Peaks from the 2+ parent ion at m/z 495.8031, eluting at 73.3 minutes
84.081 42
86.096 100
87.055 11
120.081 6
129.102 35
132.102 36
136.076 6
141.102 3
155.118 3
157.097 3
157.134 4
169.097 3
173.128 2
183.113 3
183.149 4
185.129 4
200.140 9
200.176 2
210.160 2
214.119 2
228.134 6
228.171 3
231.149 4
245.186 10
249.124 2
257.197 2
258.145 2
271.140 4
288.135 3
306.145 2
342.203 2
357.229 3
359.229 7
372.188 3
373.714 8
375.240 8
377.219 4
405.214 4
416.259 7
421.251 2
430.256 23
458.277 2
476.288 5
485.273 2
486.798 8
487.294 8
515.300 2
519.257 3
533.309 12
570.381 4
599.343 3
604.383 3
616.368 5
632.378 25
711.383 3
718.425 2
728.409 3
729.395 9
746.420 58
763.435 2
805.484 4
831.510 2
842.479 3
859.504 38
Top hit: KVFTGVNLL (0.99)
Elemental formula: C47H79N11O12
Monoisotopic mass: 989.5910 Da
Error: +0.7 ppm
Share of listed intensity explained: 89%
Cleavages seen: 7 of 8
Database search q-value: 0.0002
Protein: Cationic amino acid transporter 3 (SLC7A3, Q8WY07)
Residues: 191-199
Order not shown by the fragments: K1-V2
Ion assignments: 84.08 K-NH3 immonium, 86.10 L/I immonium, 87.06 N immonium, 120.08 F immonium, 129.10 internal-GV-CO, 132.10 y1, 157.10 internal-GV, 200.14 internal-NL-CO, 200.18 a2, 210.16 b2-H2O, 214.12 internal-VN, 228.13 internal-NL, 228.17 b2, 245.19 y2, 249.12 internal-FT, 258.15 internal-TGV, 271.14 internal-GVN, 288.14 internal-FTG-H2O, 306.15 internal-FTG, 342.20 y3-NH3, 357.23 b3-H2O, 359.23 y3, 372.19 internal-TGVN, 373.71 b7^2, 375.24 b3, 405.21 internal-VFTG, 421.25 b8-H2O^2, 430.26 b8^2, 458.28 b4-H2O, 476.29 b4, 486.80 precursor-H2O^2, 487.29 precursor-NH3^2, 515.30 b5-H2O, 533.31 b5, 599.34 y6-NH3, 604.38 a6, 616.37 y6, 632.38 b6, 718.43 a7, 728.41 b7-H2O, 729.40 b7-NH3, 746.42 b7, 763.44 y7, 831.51 a8, 842.48 b8-NH3, 859.50 b8

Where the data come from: The biological material was derived from Homo sapiens. The study characterises the HLA class I immunopeptidome of an Ewing sarcoma cell line expressing HLA-A*02:01 to find presented epitopes of the tumour-associated antigen LOXHD1. Cells were analysed before and after interferon gamma exposure, and the eluted peptides were fractionated into pools before LC-MS. The sample: run type: fraction series; strain: SK-N-MC expressing HLA-A*02:01; material: cells; health: Ewing sarcoma; treatment: interferon gamma; dose: 100 IU/mL; time: 24 h; extract: HLA class I peptides (bb7.2 immunoprecipitation); fraction: 6. Proteolytic digestion was not part of the sample preparation. Acquisition details: instrument Orbitrap Fusion, fragmentation HCD.